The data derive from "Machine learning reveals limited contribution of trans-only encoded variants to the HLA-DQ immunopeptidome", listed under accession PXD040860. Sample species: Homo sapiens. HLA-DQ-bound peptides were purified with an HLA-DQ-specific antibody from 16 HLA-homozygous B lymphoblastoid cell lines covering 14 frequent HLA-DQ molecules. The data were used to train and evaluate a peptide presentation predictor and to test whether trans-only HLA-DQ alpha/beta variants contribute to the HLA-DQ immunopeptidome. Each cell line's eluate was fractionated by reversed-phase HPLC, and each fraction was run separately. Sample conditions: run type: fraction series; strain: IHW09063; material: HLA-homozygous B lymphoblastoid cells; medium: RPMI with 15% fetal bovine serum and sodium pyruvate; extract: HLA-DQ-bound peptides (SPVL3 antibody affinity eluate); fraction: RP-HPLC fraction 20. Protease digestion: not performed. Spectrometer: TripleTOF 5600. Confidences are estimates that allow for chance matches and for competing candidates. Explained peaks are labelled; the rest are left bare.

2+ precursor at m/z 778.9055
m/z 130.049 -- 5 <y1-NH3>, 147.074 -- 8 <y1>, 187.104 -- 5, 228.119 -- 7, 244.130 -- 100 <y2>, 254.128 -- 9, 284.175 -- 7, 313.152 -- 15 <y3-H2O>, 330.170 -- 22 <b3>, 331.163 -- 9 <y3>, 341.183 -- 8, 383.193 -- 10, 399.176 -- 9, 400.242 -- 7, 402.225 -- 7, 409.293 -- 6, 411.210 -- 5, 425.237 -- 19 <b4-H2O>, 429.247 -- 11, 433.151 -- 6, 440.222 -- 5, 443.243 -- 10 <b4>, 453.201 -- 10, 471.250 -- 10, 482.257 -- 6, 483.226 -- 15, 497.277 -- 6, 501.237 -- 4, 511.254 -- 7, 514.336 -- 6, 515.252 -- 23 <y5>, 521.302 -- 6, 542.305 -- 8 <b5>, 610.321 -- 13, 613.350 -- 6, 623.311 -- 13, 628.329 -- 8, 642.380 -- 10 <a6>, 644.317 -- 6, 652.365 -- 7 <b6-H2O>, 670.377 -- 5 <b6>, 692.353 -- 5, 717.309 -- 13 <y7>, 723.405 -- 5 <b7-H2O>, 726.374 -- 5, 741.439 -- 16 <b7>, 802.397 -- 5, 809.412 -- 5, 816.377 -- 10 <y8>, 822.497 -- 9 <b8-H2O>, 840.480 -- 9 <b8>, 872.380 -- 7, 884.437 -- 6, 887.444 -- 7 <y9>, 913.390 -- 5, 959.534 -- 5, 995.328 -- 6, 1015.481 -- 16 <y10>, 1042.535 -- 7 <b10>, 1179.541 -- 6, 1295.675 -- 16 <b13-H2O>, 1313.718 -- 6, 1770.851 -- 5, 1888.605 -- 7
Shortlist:
1. LSELVQAVSDPSSPQ (confident, 99%)
Modifications: none | Molecular formula: C66H109N17O26 | Theoretical neutral mass: 1555.7730 Da | Explained intensity: 54% | Cleavages seen: 10 of 14 | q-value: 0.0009 | Species: Homo sapiens | Order taken from the database: L1-E3, S9-D10, P11-S12